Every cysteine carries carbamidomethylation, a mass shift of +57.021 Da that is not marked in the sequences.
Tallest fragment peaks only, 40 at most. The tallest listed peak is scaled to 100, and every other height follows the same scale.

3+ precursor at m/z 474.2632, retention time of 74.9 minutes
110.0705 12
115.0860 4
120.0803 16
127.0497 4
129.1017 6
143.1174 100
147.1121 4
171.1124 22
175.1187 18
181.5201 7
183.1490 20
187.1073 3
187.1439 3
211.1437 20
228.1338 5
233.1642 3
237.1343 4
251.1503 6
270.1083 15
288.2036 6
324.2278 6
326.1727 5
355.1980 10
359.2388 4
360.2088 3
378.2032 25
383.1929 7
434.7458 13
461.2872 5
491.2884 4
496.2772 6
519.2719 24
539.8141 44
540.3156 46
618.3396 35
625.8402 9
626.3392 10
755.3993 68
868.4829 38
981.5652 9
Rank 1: GLGDPLLHVCALR
Estimated confidence: 0.99
Other candidates: none in contention
Modifications: only the fixed ones | Chemical formula: C62H105N19O17S | Theoretical neutral mass: 1419.7657 Da | Share of listed intensity explained: 90% | Cleavages seen: 11 of 12 | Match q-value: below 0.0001 | Protein match: Vacuolar import/degradation Vid27 C-terminal domain-containing protein (TGME49_252510, S8GJ33) | Protein positions: 577-589 | Species: Toxoplasma gondii | Neutral mass: 1419.768 Da | Order taken from the database: G1-L2
Peak labels: 143.1174 -> a2, 755.3993 -> y6, 540.3156 -> y9²⁺ M+1, 539.8141 -> y9²⁺, 868.4829 -> y7, 618.3396 -> y5, 378.2032 -> y6²⁺, 519.2719 -> y4, 171.1124 -> b2, 183.1490 -> internal-PL-CO, 211.1437 -> internal-PL, 175.1187 -> y1, 270.1083 -> internal-GDP, 434.7458 -> y7²⁺, 110.0705 -> immonium H, 626.3392 -> y11²⁺ M+1, 981.5652 -> y8, 625.8402 -> y11²⁺, 383.1929 -> internal-LGDP, 251.1503 -> internal-LH, 288.2036 -> y2, 324.2278 -> internal-PLL, 461.2872 -> internal-PLLH, 228.1338 -> b3, 326.1727 -> internal-DPL, 237.1343 -> internal-HV, 491.2884 -> y8²⁺, 359.2388 -> y3

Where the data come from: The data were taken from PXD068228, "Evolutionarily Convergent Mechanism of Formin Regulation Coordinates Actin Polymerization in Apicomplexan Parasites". The sample was taken from Toxoplasma gondii ME49. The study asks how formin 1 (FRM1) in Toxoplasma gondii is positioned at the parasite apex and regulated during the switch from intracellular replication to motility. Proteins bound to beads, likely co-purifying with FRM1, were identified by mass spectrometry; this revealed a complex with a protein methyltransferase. Sample conditions: strain: ME49; extract: in-gel tryptic digest. Cleaved with trypsin. The experiment used Orbitrap Eclipse as its mass spectrometer.